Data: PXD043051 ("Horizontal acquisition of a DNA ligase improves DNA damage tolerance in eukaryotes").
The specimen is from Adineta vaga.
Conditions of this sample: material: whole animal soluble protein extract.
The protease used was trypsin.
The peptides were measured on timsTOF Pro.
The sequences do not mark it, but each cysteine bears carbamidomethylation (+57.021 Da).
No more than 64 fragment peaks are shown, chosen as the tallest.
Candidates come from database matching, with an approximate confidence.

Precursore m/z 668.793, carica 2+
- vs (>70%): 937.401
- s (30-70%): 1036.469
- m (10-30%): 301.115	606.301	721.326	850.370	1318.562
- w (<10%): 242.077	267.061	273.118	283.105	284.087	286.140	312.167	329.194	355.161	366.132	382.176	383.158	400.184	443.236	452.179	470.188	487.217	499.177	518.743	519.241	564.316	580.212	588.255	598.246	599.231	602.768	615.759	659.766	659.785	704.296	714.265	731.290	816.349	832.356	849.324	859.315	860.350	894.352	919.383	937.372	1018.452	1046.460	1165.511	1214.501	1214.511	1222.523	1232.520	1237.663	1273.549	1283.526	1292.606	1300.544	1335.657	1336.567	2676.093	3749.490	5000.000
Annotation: 329.194 [y3+], 443.236 [y4+], 606.301 [y5+], 721.326 [y6+], 850.370 [y7+], 937.401 [y8+], 1036.469 [y9+], 518.743 [y9++], 1165.511 [y10+], 1222.523 [y11+], 301.115 [b3+], 400.184 [b4+], 487.217 [b5+], 731.290 [b7+], 894.352 [b8+], 312.167 [y3-NH3+], 704.296 [y6-NH3+], 832.356 [y7-H2O+], 919.383 [y8-H2O+], 1018.452 [y9-H2O+], 602.768 [y11-H2O++], 283.105 [b3-H2O+], 284.087 [b3-NH3+], 382.176 [b4-H2O+], 383.158 [b4-NH3+], 470.188 [b5-NH3+], 598.246 [b6-H2O+], 599.231 [b6-NH3+], 714.265 [b7-NH3+], 273.118 [a3+], 659.785 [p-H2O++], 286.140 [internal GEV], 519.241 [y9++ M+1]
Sequences that fit:
#1 NGEVSEDYNGPR (0.99)
Modified residues: none
Molecular formula: C54H81N17O23
Calculated mass: 1335.5691 Da
Matched intensity: 82%
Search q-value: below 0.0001
Stretches of unproven order: G10-R12